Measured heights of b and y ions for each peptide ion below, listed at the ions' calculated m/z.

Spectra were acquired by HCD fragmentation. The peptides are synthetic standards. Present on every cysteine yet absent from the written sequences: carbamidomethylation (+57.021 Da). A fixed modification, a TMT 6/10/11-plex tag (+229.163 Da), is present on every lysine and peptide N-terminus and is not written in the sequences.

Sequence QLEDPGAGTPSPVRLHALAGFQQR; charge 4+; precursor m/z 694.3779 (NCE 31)
[120.081, 2.0] immonium F;
[175.119, 3.0] y1;
[358.229, 2.0] b1;
[471.313, 4.0] b2;
[498.288, 3.0] y13^3;
[559.650, 5.0] y15^3;
[600.355, 9.0] b3;
[635.326, 6.0] y5;
[648.868, 1.0] y11^2;
[687.376, 3.0] y20^3;
[690.383, 6.0] b18^3;
[706.363, 7.0] y6;
[715.382, 54.0] b4;
[746.928, 16.0] y13^2;
[782.092, 4.0] b21^3;
[790.444, 11.0] y14^2;
[819.447, 8.0] y7;
[838.971, 100.0] y15^2;
[869.457, 23.0] b6;
[874.481, 3.0] b15^2;
[889.495, 5.0] y16^2;
[890.484, 8.0] y8;
[918.005, 21.0] y17^2;
[940.494, 8.0] b7;
[953.524, 5.0] y18^2;
[982.035, 7.0] y19^2;
[997.515, 13.0] b8;
[1098.563, 5.0] b9

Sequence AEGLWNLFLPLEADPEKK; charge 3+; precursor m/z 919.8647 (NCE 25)
[301.207, 1.0] b1;
[367.270, 5.0] y2^2;
[376.276, 2.0] y1;
[430.250, 3.0] b2;
[480.318, 100.0] y4^2;
[487.271, 1.0] b3;
[537.832, 2.0] y5^2;
[573.350, 5.0] y6^2;
[600.355, 4.0] b4;
[637.871, 3.0] y7^2;
[742.940, 22.0] y9^2;
[786.435, 2.0] b5;
[799.482, 5.0] y10^2;
[873.016, 3.0] y11^2;
[900.478, 6.0] b6;
[929.558, 2.0] y12^2;
[959.629, 9.0] y4;
[986.580, 3.0] y13^2;
[1013.562, 7.0] b7;
[1074.656, 3.0] y5;
[1079.619, 3.0] y14^2;
[1145.693, 3.0] y6;
[1160.630, 6.0] b8;
[1164.672, 3.0] y16^2;
[1191.659, 2.0] b17^2;
[1229.193, 1.0] y17^2;
[1273.714, 14.0] b9;
[1274.736, 8.0] y7;
[1483.851, 1.0] b11;
[1484.872, 9.0] y9;
[1798.958, 10.0] b14

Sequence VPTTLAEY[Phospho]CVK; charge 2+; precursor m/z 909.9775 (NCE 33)
[329.239, 100.0] b1;
[376.276, 27.0] y1;
[475.344, 5.0] y2;
[527.339, 5.0] b3;
[539.746, 1.0] y6^2;
[628.387, 7.0] b4;
[635.375, 8.0] y3;
[741.471, 8.0] b5;
[745.862, 15.0] y10^2;
[812.508, 5.0] b6;
[878.404, 10.0] y4;
[941.551, 4.0] b7;
[1007.447, 5.0] y5;
[1078.484, 16.0] y6;
[1184.580, 1.0] b8;
[1191.568, 5.0] y7;
[1292.616, 4.0] y8;
[1344.611, 1.0] b9;
[1443.679, 2.0] b10;
[1490.716, 40.0] y10